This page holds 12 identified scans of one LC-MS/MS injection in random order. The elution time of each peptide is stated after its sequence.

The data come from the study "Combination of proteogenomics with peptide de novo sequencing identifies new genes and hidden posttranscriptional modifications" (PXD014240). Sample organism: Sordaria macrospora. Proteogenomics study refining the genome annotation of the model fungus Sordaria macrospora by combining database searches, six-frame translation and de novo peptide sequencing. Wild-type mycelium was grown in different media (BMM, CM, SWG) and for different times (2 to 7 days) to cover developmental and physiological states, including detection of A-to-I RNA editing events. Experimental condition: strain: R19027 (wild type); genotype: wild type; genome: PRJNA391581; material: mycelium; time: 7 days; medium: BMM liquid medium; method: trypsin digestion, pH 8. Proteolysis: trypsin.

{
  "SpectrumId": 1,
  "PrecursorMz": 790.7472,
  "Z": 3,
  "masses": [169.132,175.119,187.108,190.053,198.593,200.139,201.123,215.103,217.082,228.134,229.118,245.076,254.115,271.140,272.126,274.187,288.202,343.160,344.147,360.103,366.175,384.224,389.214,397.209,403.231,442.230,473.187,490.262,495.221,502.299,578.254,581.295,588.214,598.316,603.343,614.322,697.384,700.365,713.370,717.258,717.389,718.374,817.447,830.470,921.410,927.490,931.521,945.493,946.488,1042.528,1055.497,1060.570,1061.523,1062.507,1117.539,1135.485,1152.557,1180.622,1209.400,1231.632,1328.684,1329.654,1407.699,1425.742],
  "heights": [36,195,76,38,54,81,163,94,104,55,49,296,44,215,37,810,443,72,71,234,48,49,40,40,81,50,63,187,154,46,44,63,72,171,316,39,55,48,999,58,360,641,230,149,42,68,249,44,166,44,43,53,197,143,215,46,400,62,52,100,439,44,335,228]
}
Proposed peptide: GVNIDVVTFPPGNETINTIDVR [99%]
Explained peaks: 175.12 y1; 274.19 y2; 389.21 y3; 502.30 y4; 603.34 y5; 717.39 y6; 830.47 y7; 931.52 y8; 1060.57 y9; 1231.63 y11; 1328.68 y12; 1425.74 y13; 713.37 y13(2+); 271.14 b3; 384.22 b4; 598.32 b6; 697.38 b7; 945.49 b9; 700.37 y6-NH3; 254.12 b3-NH3; 581.30 b6-NH3; 927.49 b9-H2O; 187.11 int DV-CO; 200.14 int NI-CO; 201.12 int VT; 215.10 int DV; 228.13 int NI; 229.12 int ID; 343.16 int NID; 366.18 int PPGN; 442.23 int VNID; 495.22 int PPGNE
Recorded at 82.6 min

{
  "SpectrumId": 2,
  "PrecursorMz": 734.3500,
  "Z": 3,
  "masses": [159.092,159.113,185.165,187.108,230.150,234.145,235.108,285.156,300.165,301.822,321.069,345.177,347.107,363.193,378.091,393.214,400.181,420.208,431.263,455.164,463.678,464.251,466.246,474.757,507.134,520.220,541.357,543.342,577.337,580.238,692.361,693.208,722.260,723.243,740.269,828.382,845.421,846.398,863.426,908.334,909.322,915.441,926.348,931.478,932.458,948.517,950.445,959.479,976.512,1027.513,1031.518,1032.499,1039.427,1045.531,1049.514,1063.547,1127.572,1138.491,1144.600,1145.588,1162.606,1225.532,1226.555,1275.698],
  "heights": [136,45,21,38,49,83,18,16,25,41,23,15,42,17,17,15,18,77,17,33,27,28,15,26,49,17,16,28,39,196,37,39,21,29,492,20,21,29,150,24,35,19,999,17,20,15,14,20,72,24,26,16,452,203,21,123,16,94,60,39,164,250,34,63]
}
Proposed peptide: TKYALDNGISVIWC[Carbamidomethyl]C[Carbamidomethyl]GESK [98%]
Explained peaks: 234.15 y2; 420.21 y4; 580.24 y5; 740.27 y6; 926.35 y7; 463.68 y7(2+); 1039.43 y8; 520.22 y8(2+); 1138.49 y9; 1225.53 y10; 230.15 b2; 393.21 b3; 464.25 b4; 577.34 b5; 692.36 b6; 863.43 b8; 976.51 b9; 1063.55 b10; 1162.61 b11; 1275.70 b12; 345.18 y3-H2O; 722.26 y6-H2O; 723.24 y6-NH3; 908.33 y7-H2O; 909.32 y7-NH3; 455.16 y7-NH3(2+); 845.42 b8-H2O; 846.40 b8-NH3; 959.48 b9-NH3; 1045.53 b10-H2O; 1144.60 b11-H2O; 1145.59 b11-NH3; 948.52 a9; 159.11 int SV-CO; 187.11 int SV; 235.11 int YA; 285.16 int NGI; 321.07 int C[Carbamidomethyl]C[Carbamidomethyl]; 378.09 int C[Carbamidomethyl]C[Carbamidomethyl]G; 400.18 int LDNG; 507.13 int C[Carbamidomethyl]C[Carbamidomethyl]GE; 159.09 imm W
Recorded at 60.5 min

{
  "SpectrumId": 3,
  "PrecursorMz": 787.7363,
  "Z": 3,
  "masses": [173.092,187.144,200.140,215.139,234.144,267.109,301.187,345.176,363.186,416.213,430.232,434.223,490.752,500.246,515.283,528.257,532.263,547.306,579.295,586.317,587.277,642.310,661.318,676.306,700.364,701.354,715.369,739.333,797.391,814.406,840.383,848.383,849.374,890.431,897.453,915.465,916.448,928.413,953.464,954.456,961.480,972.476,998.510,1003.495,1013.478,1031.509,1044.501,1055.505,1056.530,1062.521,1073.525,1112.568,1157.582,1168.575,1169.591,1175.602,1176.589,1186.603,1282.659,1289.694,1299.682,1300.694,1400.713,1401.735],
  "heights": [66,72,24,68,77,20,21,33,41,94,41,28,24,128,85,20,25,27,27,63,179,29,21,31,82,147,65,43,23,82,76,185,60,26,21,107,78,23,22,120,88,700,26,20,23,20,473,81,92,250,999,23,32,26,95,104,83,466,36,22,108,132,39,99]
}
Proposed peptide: TAKDVADM[Oxidation]LTLLTGTNLSHESK [99%]
Explained peaks: 234.14 y2; 363.19 y3; 500.25 y4; 587.28 y5; 700.36 y6; 814.41 y7; 915.47 y8; 972.48 y9; 1073.53 y10; 1186.60 y11; 1299.68 y12; 173.09 b2; 301.19 b3; 416.21 b4; 515.28 b5; 586.32 b6; 701.35 b7; 848.38 b8; 961.48 b9; 1062.52 b10; 1175.60 b11; 345.18 y3-H2O; 797.39 y7-NH3; 897.45 y8-H2O; 954.46 y9-H2O; 1055.51 y10-H2O; 528.26 y10-H2O(2+); 1169.59 y11-NH3; 1282.66 y12-NH3; 998.51 b10-CH4SO; 1044.50 b10-H2O; 1157.58 b11-H2O; 579.30 b11-H2O(2+); 715.37 b14-NH3(2+); 187.14 int LT-CO; 200.14 int AK; 215.14 int LT; 267.11 int HE; 1300.69 y12+i
Recorded at 55.0 min

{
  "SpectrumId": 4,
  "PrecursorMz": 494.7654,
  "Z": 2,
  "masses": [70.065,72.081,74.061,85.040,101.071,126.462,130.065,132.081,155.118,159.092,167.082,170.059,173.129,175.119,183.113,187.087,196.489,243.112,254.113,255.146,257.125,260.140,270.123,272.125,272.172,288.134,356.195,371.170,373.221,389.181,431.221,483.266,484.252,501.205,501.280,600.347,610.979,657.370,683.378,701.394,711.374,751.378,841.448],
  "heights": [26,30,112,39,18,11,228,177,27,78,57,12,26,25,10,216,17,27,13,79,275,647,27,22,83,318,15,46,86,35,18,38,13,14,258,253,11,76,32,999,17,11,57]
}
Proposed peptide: TWTVQTPR [99%]
Explained peaks: 175.12 y1; 272.17 y2; 373.22 y3; 501.28 y4; 600.35 y5; 701.39 y6; 288.13 b2; 389.18 b3; 255.15 y2-NH3; 356.20 y3-NH3; 483.27 y4-H2O; 484.25 y4-NH3; 683.38 y6-H2O; 270.12 b2-H2O; 371.17 b3-H2O; 74.06 a1; 260.14 a2; 70.07 imm P; 72.08 imm V; 101.07 imm Q; 159.09 imm W
Recorded at 28.2 min

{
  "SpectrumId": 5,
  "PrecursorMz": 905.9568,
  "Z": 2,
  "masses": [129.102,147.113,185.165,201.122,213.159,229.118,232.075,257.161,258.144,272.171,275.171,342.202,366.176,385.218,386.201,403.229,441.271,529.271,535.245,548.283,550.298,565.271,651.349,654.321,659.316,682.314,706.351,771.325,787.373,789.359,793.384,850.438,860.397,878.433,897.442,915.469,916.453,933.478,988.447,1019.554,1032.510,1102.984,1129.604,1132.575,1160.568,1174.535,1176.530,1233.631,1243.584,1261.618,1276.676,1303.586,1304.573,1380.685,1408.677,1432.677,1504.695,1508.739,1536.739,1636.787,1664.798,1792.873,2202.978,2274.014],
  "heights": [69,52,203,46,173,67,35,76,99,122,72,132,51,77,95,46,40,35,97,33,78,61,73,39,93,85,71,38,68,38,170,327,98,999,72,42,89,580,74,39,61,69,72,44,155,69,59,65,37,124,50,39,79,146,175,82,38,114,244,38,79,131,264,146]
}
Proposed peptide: C[Carbamidomethyl]AFRFPVPGQTFQQK [99%]
Explained peaks: 147.11 y1; 275.17 y2; 403.23 y3; 550.30 y4; 651.35 y5; 933.48 y8; 1129.60 y10; 1276.68 y11; 232.08 b2; 535.25 b4; 682.31 b5; 878.43 b7; 1032.51 b9; 1160.57 b10; 1261.62 b11; 1408.68 b12; 1536.74 b13; 1664.80 b14; 129.10 y1-H2O; 257.16 y2-H2O; 258.14 y2-NH3; 385.22 y3-H2O; 386.20 y3-NH3; 915.47 y8-H2O; 916.45 y8-NH3; 654.32 a5; 850.44 a7; 1132.58 a10; 1380.69 a12; 1508.74 a13; 897.44 precursor-NH3(2+); 659.32 int PGQTFQ
Likely also present: LVEVAPESEEQAKEWQAMEQEPR [z=3] - 213.16 b2; 272.17 y2; 342.20 b3; 441.27 b4; 529.27 y4; 789.36 y6; 860.40 y7; 988.45 y8; 1174.54 y9
Recorded at 53.2 min

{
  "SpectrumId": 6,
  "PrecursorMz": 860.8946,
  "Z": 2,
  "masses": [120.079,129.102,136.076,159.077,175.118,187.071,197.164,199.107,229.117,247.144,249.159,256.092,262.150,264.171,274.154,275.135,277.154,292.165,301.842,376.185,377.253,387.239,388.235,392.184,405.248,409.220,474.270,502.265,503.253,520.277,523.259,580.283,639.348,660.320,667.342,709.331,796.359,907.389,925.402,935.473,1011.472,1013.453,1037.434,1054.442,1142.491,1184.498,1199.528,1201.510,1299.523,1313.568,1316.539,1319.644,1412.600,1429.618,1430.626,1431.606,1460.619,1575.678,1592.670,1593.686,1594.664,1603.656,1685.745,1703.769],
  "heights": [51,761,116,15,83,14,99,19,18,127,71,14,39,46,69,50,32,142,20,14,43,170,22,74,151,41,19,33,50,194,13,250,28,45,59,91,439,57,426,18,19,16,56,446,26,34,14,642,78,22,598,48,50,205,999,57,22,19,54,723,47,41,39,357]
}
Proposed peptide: KYLDFEESEGNFSR [99%]
Explained peaks: 175.12 y1; 262.15 y2; 409.22 y3; 523.26 y4; 580.28 y5; 709.33 y6; 796.36 y7; 925.40 y8; 1054.44 y9; 1201.51 y10; 1316.54 y11; 1429.62 y12; 1592.67 y13; 292.17 b2; 405.25 b3; 520.28 b4; 667.34 b5; 907.39 y8-H2O; 1184.50 y10-NH3; 1299.52 y11-NH3; 1412.60 y12-NH3; 1575.68 y13-NH3; 274.15 b2-H2O; 275.14 b2-NH3; 387.24 b3-H2O; 502.27 b4-H2O; 503.25 b4-NH3; 264.17 a2; 377.25 a3; 639.35 a5; 159.08 int EG-CO; 187.07 int EG; 229.12 int LD; 249.16 int YL-CO; 277.15 int YL; 376.19 int LDF; 392.18 int YLD; 120.08 imm F; 136.08 imm Y
Recorded at 40.9 min

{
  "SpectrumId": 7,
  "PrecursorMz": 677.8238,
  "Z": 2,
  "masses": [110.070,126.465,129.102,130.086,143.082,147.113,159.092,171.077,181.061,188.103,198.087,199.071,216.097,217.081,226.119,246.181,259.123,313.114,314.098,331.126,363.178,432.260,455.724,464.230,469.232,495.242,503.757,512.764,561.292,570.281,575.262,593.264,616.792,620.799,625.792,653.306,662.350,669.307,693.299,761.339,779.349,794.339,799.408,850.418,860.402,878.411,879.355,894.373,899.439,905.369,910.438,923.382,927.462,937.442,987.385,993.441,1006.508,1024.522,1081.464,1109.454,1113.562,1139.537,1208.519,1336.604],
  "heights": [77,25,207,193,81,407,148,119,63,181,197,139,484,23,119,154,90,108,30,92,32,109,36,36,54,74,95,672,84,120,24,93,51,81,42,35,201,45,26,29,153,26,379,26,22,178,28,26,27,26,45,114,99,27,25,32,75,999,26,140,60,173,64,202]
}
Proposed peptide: NTDPQHTEWVK [99%]
Explained peaks: 147.11 y1; 246.18 y2; 432.26 y3; 561.29 y4; 662.35 y5; 799.41 y6; 927.46 y7; 464.23 y7(2+); 1024.52 y8; 512.76 y8(2+); 1139.54 y9; 570.28 y9(2+); 620.80 y10(2+); 216.10 b2; 331.13 b3; 693.30 b6; 794.34 b7; 923.38 b8; 1109.45 b9; 1208.52 b10; 129.10 y1-H2O; 130.09 y1-NH3; 910.44 y7-NH3; 455.72 y7-NH3(2+); 1006.51 y8-H2O; 503.76 y8-H2O(2+); 198.09 b2-H2O; 199.07 b2-NH3; 313.11 b3-H2O; 314.10 b3-NH3; 905.37 b8-H2O; 188.10 a2; 1081.46 a9; 669.31 precursor-NH3(2+); 217.08 int TD; 226.12 int PQ; 363.18 int PQH; 593.26 int PQHTE; 779.35 int PQHTEW; 110.07 imm H; 159.09 imm W
Recorded at 13.6 min

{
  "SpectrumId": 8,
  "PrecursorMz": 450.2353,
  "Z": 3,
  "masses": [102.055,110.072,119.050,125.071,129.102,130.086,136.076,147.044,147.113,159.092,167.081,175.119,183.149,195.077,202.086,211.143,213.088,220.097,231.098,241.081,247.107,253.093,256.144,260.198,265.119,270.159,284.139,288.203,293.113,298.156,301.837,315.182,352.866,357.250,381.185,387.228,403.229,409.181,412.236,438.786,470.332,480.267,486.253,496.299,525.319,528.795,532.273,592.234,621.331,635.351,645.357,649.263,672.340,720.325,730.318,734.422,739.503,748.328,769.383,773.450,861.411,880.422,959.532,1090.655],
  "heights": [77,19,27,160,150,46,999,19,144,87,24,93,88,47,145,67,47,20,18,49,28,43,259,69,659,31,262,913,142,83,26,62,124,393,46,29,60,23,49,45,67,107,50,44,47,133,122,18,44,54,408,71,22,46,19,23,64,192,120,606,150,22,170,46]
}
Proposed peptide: YEPWKIEDIR [99%]
Explained peaks: 175.12 y1; 288.20 y2; 403.23 y3; 532.27 y4; 645.36 y5; 773.45 y6; 387.23 y6(2+); 959.53 y7; 480.27 y7(2+); 528.80 y8(2+); 352.87 y8(3+); 293.11 b2; 265.12 a2; 256.14 int PW-CO; 284.14 int PW; 315.18 int WK; 412.24 int PWK; 486.25 int KIED; 525.32 int PWKI; 769.38 int PWKIED; 102.06 imm E; 136.08 imm Y; 159.09 imm W
Likely also present: EEVDHGVLIPLK [z=3] - 147.11 y1; 260.20 y2; 357.25 y3; 470.33 y4; 739.50 y7; 1090.66 y10
Recorded at 45.4 min

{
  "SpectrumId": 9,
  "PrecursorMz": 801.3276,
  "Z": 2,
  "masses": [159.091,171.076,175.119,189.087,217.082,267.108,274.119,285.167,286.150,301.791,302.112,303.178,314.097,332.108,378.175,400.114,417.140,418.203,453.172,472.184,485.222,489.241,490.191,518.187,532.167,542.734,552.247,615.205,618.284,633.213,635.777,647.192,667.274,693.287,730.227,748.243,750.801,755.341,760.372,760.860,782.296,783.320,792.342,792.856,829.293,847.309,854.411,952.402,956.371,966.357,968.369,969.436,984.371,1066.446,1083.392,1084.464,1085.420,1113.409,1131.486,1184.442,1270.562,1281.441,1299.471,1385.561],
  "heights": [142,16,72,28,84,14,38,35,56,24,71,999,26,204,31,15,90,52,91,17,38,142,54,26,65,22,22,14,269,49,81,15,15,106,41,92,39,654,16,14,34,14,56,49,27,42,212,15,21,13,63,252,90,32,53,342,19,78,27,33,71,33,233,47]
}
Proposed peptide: TDDWDDVHEADQR [99%]
Explained peaks: 175.12 y1; 303.18 y2; 418.20 y3; 489.24 y4; 618.28 y5; 755.34 y6; 378.18 y6(2+); 854.41 y7; 969.44 y8; 485.22 y8(2+); 1084.46 y9; 542.73 y9(2+); 635.78 y10(2+); 1385.56 y11; 693.29 y11(2+); 750.80 y12(2+); 217.08 b2; 332.11 b3; 518.19 b4; 633.21 b5; 748.24 b6; 847.31 b7; 984.37 b8; 1113.41 b9; 1184.44 b10; 1299.47 b11; 285.17 y2-H2O; 286.15 y2-NH3; 952.40 y8-NH3; 1066.45 y9-H2O; 314.10 b3-H2O; 615.21 b5-H2O; 730.23 b6-H2O; 829.29 b7-H2O; 966.36 b8-H2O; 189.09 a2; 490.19 a4; 956.37 a8; 1085.42 a9; 267.11 int HE; 274.12 int DW-CO; 302.11 int DW; 417.14 int DDW; 453.17 int HEAD; 532.17 int DDWD; 159.09 imm W
Recorded at 21.7 min

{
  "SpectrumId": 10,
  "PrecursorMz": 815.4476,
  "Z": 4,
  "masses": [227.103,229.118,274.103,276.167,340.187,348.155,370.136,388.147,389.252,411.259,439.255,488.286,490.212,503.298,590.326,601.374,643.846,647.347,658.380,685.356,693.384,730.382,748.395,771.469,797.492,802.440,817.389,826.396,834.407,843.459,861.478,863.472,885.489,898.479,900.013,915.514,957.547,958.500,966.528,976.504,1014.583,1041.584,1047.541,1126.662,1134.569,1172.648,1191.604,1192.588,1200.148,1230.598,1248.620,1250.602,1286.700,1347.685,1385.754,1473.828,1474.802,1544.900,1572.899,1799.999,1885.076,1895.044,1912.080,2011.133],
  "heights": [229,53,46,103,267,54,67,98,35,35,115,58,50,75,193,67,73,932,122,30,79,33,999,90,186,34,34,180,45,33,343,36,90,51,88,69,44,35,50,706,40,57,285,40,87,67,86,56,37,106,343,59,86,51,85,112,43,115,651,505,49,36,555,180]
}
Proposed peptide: KLSETVLNKIFEAVPELVGGSADLTGSNLTR [99%]
Explained peaks: 276.17 y2; 389.25 y3; 503.30 y4; 590.33 y5; 647.35 y6; 748.40 y7; 861.48 y8; 976.50 y9; 1047.54 y10; 1134.57 y11; 1191.60 y12; 1248.62 y13; 1347.69 y14; 658.38 b6; 771.47 b7; 1473.83 b13; 1572.90 b14; 1912.08 b17; 2011.13 b18; 730.38 y7-H2O; 843.46 y8-H2O; 958.50 y9-H2O; 1230.60 y13-H2O; 1385.75 b12-NH3; 693.38 b12-NH3(2+); 1895.04 b17-NH3; 1544.90 a14; 227.10 int PE; 229.12 int DL; 274.10 int SAD; 340.19 int PEL; 348.16 int FEA; 439.26 int VPEL
Recorded at 96.1 min

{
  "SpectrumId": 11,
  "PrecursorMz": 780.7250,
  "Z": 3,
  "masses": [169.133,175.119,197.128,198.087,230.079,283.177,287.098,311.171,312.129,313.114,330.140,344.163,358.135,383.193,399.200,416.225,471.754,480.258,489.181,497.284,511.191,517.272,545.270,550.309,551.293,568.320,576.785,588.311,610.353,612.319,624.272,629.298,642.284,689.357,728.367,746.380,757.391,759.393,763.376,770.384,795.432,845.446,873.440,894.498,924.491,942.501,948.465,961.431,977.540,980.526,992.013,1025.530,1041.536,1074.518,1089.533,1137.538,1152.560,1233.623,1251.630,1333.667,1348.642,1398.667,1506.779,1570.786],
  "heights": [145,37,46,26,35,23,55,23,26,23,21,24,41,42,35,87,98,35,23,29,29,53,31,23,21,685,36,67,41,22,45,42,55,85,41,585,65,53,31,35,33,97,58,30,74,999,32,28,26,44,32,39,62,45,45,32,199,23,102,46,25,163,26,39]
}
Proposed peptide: DGGGAGGGLKPLGDVM[Oxidation]PVGTATPGSR [99%]
Explained peaks: 175.12 y1; 416.23 y4; 517.27 y5; 588.31 y6; 689.36 y7; 746.38 y8; 845.45 y9; 942.50 y10; 471.75 y10(2+); 1089.53 y11; 545.27 y11(2+); 1570.79 y16; 992.01 y21(2+); 230.08 b3; 287.10 b4; 358.14 b5; 642.28 b9; 770.38 b10; 1152.56 b14; 576.79 b14(2+); 1251.63 b15; 1398.67 b16; 399.20 y4-NH3; 728.37 y8-H2O; 924.49 y10-H2O; 1025.53 y11-CH4SO; 511.19 b8-H2O; 624.27 b9-H2O; 1233.62 b15-H2O; 1074.52 b25-H2O(2+); 330.14 a5; 759.39 precursor-CH4SO(3+); 169.13 int PV-CO; 197.13 int PV; 344.16 int VM[Oxidation]P; 383.19 int PLGD; 629.30 int PLGDVM[Oxidation]
Recorded at 48.3 min

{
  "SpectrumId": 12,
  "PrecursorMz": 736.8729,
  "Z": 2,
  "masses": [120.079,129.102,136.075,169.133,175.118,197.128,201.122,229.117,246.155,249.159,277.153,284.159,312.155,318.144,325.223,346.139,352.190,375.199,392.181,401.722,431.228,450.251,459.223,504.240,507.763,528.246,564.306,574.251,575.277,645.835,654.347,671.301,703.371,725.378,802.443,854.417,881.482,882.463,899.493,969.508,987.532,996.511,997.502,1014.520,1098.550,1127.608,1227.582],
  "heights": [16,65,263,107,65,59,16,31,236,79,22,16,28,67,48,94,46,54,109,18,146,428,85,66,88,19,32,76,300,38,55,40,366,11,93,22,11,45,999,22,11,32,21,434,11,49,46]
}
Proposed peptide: [Gln->pyro-Glu]-QAYIDPVKAEEAR [99%]
Explained peaks: 175.12 y1; 246.16 y2; 375.20 y3; 504.24 y4; 575.28 y5; 703.37 y6; 352.19 y6(2+); 802.44 y7; 401.72 y7(2+); 899.49 y8; 450.25 y8(2+); 1014.52 y9; 507.76 y9(2+); 1127.61 y10; 564.31 y10(2+); 645.84 y11(2+); 346.14 b3; 459.22 b4; 574.25 b5; 671.30 b6; 969.51 b9; 1098.55 b10; 1227.58 b11; 881.48 y8-H2O; 882.46 y8-NH3; 996.51 y9-H2O; 997.50 y9-NH3; 318.14 a3; 431.23 a4; 169.13 int PV-CO; 197.13 int PV; 201.12 int ID-CO; 229.12 int ID; 249.16 int YI-CO; 277.15 int YI; 312.16 int DPV; 325.22 int PVK; 392.18 int YID; 654.35 int PVKAEE; 136.08 imm Y
Recorded at 45.5 min